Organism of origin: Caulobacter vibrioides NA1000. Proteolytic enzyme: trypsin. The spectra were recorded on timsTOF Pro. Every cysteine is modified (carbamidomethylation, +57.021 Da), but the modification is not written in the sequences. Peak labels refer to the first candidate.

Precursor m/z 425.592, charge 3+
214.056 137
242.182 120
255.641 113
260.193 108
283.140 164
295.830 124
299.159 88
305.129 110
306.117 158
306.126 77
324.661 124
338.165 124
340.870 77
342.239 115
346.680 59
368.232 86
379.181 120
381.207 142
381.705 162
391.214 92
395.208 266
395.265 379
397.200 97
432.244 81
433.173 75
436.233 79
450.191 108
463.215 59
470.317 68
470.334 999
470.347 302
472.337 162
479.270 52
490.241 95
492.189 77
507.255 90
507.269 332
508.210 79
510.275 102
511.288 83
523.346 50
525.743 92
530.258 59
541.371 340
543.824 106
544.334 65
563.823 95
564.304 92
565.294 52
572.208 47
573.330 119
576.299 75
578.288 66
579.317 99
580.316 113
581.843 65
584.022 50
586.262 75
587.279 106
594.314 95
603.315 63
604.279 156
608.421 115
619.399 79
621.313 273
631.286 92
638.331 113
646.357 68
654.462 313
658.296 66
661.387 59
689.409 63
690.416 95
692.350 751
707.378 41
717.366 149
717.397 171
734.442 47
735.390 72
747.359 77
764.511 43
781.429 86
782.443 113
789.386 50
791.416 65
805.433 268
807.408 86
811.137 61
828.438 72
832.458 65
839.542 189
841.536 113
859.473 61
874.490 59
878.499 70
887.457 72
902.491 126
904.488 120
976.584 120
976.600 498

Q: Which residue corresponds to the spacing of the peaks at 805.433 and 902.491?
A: A residue mass of 97.053, that of proline (P), matches the observed gap of 97.058.

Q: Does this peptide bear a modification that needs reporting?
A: None to report.

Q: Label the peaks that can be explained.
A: [(260.193, "y2"), (470.334, "y4"), (541.371, "y5"), (654.462, "y6"), (839.542, "y8"), (976.600, "y9"), (436.233, "b4"), (621.313, "b6"), (805.433, "b8"), (902.491, "b9"), (604.279, "b6-NH3"), (717.366, "b7-NH3"), (874.490, "a9"), (395.265, "int LAPL")]

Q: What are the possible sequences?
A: {"IGQHGQLAPLLK": 0.99}

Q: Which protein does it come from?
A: Phosphoenolpyruvate carboxylase (ppc, Q9A871), residues 240 to 251.